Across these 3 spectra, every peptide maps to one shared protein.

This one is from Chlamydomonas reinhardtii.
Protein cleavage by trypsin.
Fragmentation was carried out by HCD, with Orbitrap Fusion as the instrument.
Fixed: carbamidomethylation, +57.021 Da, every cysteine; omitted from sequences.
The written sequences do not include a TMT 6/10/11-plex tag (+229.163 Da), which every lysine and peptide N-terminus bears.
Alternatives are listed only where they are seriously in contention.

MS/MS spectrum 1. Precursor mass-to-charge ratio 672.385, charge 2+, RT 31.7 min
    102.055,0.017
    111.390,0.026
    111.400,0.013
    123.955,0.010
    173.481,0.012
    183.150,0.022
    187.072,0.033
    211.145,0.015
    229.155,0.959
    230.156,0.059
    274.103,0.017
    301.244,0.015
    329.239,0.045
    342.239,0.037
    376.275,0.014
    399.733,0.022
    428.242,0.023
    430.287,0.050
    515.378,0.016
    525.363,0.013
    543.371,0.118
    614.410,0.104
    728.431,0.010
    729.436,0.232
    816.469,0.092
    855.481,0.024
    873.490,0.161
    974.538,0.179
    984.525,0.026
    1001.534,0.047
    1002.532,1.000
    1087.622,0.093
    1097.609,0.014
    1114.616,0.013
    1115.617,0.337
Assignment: VTIADSGELPL
Conf.: 99%
Peak identities:
229.16 → y2
342.24 → y3
329.24 → b1
430.29 → b2
543.37 → b3
614.41 → b4
729.44 → b5
816.47 → b6
873.49 → b7
1002.53 → b8
1115.62 → b9
211.15 → y2-18
525.36 → b3-18
855.48 → b7-18
984.53 → b8-18
1097.61 → b9-18
301.24 → a1
515.38 → a3
974.54 → a8
1087.62 → a9
187.07 → int AD
274.10 → int ADS
102.06 → Imm-E
230.16 → y2+i

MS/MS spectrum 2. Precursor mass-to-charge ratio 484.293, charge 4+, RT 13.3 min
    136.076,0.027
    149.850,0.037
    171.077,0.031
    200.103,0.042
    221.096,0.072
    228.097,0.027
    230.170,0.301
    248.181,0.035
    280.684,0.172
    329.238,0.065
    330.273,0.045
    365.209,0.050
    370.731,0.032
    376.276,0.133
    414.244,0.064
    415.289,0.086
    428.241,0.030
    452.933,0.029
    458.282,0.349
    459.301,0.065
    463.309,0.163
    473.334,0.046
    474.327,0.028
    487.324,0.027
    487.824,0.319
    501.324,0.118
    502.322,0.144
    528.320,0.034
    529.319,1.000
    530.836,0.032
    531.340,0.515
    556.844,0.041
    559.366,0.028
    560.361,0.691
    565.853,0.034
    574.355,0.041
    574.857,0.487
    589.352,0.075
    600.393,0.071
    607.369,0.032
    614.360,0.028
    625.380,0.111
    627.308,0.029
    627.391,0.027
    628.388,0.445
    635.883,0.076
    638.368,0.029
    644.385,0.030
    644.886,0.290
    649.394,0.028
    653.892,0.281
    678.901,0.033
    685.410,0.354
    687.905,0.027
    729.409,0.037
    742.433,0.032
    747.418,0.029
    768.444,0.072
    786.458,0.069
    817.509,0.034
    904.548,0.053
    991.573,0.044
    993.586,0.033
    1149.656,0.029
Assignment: VEAVGTSSGKPSK
Conf.: 99%
Peak identities:
376.28 → y1
463.31 → y2
560.36 → y3
280.68 → y3^2
487.82 → y5^2
531.34 → y6^2
574.86 → y7^2
625.38 → y8^2
653.89 → y9^2
329.24 → b1
458.28 → b2
529.32 → b3
628.39 → b4
685.41 → b5
786.46 → b6
687.91 → b10^2
565.85 → y7-18^2
644.89 → y9-18^2
768.44 → b6-18
678.90 → b10-18^2
501.32 → a3
600.39 → a4
415.29 → int GK
502.32 → int SGK
589.35 → int SSGK
230.17 → intact tag

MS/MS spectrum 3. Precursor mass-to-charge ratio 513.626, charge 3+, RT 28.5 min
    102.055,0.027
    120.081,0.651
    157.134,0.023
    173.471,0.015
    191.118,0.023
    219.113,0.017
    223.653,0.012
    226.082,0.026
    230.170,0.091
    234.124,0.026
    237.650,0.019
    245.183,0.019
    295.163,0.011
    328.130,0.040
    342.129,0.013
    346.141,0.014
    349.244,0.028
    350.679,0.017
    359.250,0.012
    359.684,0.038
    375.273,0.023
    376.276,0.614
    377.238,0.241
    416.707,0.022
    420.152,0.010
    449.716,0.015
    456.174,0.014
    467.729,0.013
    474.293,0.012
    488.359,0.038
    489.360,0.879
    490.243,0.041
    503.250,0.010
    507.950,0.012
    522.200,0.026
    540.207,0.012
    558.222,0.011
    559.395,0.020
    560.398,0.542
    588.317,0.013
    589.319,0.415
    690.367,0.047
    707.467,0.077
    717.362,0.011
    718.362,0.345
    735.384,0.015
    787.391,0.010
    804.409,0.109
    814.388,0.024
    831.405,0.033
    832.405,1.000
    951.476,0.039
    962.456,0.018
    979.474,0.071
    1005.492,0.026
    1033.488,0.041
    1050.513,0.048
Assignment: FPDENFALK
Conf.: 99%
Peak identities:
376.28 → y1
489.36 → y2
245.18 → y2^2
560.40 → y3
707.47 → y4
377.24 → b1
474.29 → b2
589.32 → b3
718.36 → b4
832.41 → b5
979.47 → b6
1050.51 → b7
359.25 → y1-17
814.39 → b5-18
962.46 → b6-17
1033.49 → b7-17
349.24 → a1
690.37 → a4
804.41 → a5
951.48 → a6
507.95 → precursor-17^3
191.12 → int FA-28
219.11 → int FA
342.13 → int PDE
456.17 → int PDEN
102.06 → Imm-E
120.08 → Imm-F
230.17 → intact tag

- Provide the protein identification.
  Peptidyl-prolyl cis-trans isomerase (CHLRE_06g284900v5, A8J282).

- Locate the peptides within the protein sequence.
  FPDENFALK (139-147), VEAVGTSSGKPSK (198-210), VTIADSGELPL (212-222).

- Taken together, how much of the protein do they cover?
  Covered: 33 of 222 residues = 15%.